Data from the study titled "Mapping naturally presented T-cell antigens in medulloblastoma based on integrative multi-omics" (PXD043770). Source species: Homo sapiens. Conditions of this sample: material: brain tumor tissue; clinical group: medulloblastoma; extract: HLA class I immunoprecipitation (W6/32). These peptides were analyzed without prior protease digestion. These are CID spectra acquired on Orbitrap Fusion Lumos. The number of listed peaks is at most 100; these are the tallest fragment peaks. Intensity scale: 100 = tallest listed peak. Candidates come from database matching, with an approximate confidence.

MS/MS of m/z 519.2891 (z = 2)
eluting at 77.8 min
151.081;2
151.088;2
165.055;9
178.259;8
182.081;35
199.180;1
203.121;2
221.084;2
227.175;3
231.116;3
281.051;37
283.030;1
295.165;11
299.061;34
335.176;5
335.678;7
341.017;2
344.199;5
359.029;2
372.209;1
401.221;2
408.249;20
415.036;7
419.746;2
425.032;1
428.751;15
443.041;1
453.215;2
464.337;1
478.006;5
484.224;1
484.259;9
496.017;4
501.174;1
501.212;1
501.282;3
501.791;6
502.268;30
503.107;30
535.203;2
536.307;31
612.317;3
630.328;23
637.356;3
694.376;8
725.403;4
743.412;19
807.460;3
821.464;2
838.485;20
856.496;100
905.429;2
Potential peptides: {"VMLGTQLLY": "99%"}
Monoisotopic mass: 1036.5627 Da; Residues the ladder does not order: V1-M2
Peak labels: 182.081 [y1], 199.180 [int LL-CO], 203.121 [a2], 227.175 [int LL], 231.116 [b2], 295.165 [y2], 344.199 [b3], 401.221 [b4], 408.249 [y3], 484.259 [b5-H2O], 502.268 [b5], 536.307 [y4], 612.317 [b6-H2O], 630.328 [b6], 637.356 [y5], 694.376 [y6], 725.403 [b7-H2O], 743.412 [b7], 807.460 [y7], 838.485 [b8-H2O], 856.496 [b8]